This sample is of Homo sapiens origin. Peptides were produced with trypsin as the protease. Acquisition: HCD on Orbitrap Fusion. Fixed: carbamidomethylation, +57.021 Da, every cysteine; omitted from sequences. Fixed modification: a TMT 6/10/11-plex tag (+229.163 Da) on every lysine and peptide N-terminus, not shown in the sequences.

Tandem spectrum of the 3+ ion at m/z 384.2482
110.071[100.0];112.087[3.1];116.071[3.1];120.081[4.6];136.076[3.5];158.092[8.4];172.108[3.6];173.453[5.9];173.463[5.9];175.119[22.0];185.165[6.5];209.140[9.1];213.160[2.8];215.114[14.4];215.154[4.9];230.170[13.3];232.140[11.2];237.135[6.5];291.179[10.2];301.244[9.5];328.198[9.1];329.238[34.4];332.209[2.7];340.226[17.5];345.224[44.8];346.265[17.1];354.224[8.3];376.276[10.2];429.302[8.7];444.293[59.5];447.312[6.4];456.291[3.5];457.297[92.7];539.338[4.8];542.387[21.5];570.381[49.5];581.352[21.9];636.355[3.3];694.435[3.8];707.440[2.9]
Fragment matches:
m/z 175.119: y1 +R
m/z 232.140: y2 +G
m/z 345.224: y3 +L
m/z 444.293: y4 +V
m/z 581.352: y5 +H
m/z 291.179: y5²⁺
m/z 694.435: y6 +L
m/z 329.238: b1 +V
m/z 457.297: b2 +Q
m/z 570.381: b3 +L
m/z 707.440: b4 +H
m/z 354.224: b4²⁺
m/z 158.092: y1-NH3
m/z 215.114: y2-NH3
m/z 328.198: y3-NH3
m/z 301.244: a1
m/z 429.302: a2
m/z 542.387: a3
m/z 185.165: internal VL-CO
m/z 209.140: internal HV-CO
m/z 213.160: internal VL
m/z 237.135: internal HV
m/z 110.071: Imm-H
m/z 112.087: Imm-R-NH3
m/z 230.170: tag ion
Candidate: VQLHVLGR, probability 0.99
PTMs: only the fixed ones
Calculated monoisotopic mass: 1149.7185 Da
Error: +3.7 ppm
Matched intensity: 86%
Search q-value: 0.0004
Protein: Semaphorin-3F (SEMA3F, Q13275)
Position in protein: 692-699
Species: Homo sapiens
Observed mass: 1149.723 Da
Order not shown by the fragments: none